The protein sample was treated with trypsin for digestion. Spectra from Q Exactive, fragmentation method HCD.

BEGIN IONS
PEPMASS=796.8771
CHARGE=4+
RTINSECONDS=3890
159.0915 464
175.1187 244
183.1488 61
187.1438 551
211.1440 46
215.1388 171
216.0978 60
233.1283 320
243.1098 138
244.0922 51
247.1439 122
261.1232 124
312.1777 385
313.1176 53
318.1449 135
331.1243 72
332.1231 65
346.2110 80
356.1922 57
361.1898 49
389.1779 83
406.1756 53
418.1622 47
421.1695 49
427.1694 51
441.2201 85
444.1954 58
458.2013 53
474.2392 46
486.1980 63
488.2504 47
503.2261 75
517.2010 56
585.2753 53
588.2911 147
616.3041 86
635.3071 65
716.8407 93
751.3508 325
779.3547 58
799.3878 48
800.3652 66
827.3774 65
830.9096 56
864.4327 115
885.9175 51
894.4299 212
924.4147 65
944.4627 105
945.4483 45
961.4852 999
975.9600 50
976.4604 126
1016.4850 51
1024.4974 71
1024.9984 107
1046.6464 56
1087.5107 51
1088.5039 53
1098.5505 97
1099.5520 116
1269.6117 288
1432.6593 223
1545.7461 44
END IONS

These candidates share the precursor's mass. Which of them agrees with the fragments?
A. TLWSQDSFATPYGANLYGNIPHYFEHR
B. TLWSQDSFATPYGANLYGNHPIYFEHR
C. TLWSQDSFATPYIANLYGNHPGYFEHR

B
For the b and y ions, the match counts are 17 for A, 19 for B and 11 for C.

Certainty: secure
Fragment annotation:
  159.0915 immonium W
  175.1187 y1
  183.1488 int(PI-CO)
  187.1438 a2
  211.1440 int(PI)
  215.1388 b2
  216.0978 int(SQ)
  233.1283 int(PY-CO)
  243.1098 int(GAN)
  244.0922 int(QD)
  261.1232 int(PY)
  312.1777 y2
  318.1449 int(PYG)
  331.1243 int(SQD)
  356.1922 int(GANL)
  421.1695 int(DSFA)
  441.2201 y3
  488.2504 b4
  503.2261 int(PYGAN)
  517.2010 int(WSQD)
  588.2911 y4
  616.3041 b5
  635.3071 y10²⁺
  716.8407 y11²⁺
  751.3508 y5
  800.3652 b7-H2O
  864.4327 y6
  885.9175 y15-NH3²⁺
  894.4299 y15²⁺
  944.4627 y7-NH3
  961.4852 y7
  975.9600 y16²⁺
  1024.4974 y17²⁺
  1024.9984 y17²⁺ 13C
  1098.5505 y8
  1099.5520 y8 13C
  1269.6117 y10
  1432.6593 y11
  1545.7461 y12